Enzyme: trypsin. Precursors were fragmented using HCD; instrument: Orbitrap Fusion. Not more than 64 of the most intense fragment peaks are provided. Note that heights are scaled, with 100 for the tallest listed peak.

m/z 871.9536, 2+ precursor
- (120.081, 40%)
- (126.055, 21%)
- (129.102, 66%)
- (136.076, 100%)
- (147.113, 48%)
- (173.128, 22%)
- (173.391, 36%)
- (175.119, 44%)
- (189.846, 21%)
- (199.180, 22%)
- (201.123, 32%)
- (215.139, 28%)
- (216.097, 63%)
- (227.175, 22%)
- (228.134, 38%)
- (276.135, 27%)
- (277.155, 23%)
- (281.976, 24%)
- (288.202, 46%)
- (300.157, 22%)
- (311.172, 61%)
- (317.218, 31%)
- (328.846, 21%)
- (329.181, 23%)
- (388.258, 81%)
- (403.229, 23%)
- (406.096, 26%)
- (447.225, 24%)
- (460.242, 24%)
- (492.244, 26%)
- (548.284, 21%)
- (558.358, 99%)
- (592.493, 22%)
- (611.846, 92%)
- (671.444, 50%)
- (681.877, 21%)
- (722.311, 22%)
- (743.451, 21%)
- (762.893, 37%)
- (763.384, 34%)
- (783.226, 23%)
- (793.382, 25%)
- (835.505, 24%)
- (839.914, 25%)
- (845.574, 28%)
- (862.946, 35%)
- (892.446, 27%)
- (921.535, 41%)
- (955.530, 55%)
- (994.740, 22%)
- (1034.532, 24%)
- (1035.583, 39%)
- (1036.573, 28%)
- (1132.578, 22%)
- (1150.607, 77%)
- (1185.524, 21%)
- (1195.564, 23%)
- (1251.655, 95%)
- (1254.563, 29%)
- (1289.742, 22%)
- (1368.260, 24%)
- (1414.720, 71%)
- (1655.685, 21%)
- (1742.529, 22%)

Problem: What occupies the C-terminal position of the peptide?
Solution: K, that is, lysine.

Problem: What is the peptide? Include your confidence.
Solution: ISQYTDNSYIGIAGLK - 99%

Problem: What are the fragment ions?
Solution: 147.113 y1; 317.218 y3; 388.258 y4; 558.358 y6; 671.444 y7; 921.535 y9; 1035.583 y10; 1150.607 y11; 1251.655 y12; 1414.720 y13; 201.123 b2; 329.181 b3; 492.244 b4; 129.102 y1-H2O; 762.893 y14-H2O²⁺; 763.384 y14-NH3²⁺; 311.172 b3-H2O; 173.128 a2; 862.946 precursor-H2O²⁺; 216.097 int. SQ; 277.155 int. YI; 136.076 imm Y

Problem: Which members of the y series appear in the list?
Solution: y1, y3, y4, y6, y7, y9, y10, y11, y12 and y13.

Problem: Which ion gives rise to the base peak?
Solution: m/z 136.076 is due to imm Y, that is, the immonium ion of tyrosine.